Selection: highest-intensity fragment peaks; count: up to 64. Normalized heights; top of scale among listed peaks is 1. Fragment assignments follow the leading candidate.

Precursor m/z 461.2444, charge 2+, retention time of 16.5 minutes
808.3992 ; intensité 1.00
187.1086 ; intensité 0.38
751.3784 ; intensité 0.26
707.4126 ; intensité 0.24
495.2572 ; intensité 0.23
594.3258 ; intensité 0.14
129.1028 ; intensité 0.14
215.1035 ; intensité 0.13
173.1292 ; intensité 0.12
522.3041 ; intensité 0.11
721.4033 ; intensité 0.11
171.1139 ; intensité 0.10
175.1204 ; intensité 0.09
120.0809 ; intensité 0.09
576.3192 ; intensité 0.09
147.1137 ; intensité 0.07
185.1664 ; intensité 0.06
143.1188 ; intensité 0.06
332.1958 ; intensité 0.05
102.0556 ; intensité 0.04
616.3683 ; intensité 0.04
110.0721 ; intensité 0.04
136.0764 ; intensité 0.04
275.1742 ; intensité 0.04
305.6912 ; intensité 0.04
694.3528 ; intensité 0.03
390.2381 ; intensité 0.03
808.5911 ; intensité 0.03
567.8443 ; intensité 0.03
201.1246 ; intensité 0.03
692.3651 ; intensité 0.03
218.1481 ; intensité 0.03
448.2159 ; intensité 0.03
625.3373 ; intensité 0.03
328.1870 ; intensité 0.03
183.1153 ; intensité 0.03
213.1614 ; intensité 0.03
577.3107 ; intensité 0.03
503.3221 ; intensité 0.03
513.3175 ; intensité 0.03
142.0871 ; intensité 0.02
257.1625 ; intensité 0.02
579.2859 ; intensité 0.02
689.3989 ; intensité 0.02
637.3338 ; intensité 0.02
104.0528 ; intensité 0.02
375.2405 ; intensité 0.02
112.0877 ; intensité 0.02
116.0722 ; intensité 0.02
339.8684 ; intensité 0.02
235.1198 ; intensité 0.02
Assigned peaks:
  112.09 immonium R-NH3
  120.08 immonium F
  143.12 a2
  171.11 b2
  173.13 int TV-CO
  175.12 y1
  183.12 int TV-H2O
  201.12 int TV
  257.16 y2-NH3
  375.24 y3
  522.30 y4
  637.33 y5
  694.35 y6
  751.38 y7
  808.40 y8
Best match: IGGGDFTVR
ID confidence: 0.99
Chemical formula: C40H64N12O13
Theoretical neutral mass: 920.4716 Da
Precursor error: +2.9 ppm
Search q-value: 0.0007
Organism: Acididesulfobacillus acetoxydans
Order taken from the database: T7-V8
Further peaks fit a co-eluting peptide: DVLVYGGAK/2 at m/z 461.26, with y1 147.11, b2 215.10, y3 275.17, b3 328.19, y4 332.20, y5 495.26, y6 594.33, y7 707.41

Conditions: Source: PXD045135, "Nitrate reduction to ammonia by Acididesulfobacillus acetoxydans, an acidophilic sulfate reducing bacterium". Species sampled: Acididesulfobacillus acetoxydans. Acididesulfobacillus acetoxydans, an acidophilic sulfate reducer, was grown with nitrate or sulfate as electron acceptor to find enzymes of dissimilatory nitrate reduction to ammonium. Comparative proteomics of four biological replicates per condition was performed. Conditions of this sample: strain: DSM 29876; material: cells; medium: anoxic basal medium with glycerol and yeast extract; time: mid-exponential phase; treatment: sulfate as electron acceptor (20 mM sulfate). The enzyme used for digestion was trypsin. Spectra were acquired by HCD fragmentation; the instrument was Orbitrap Exploris 480.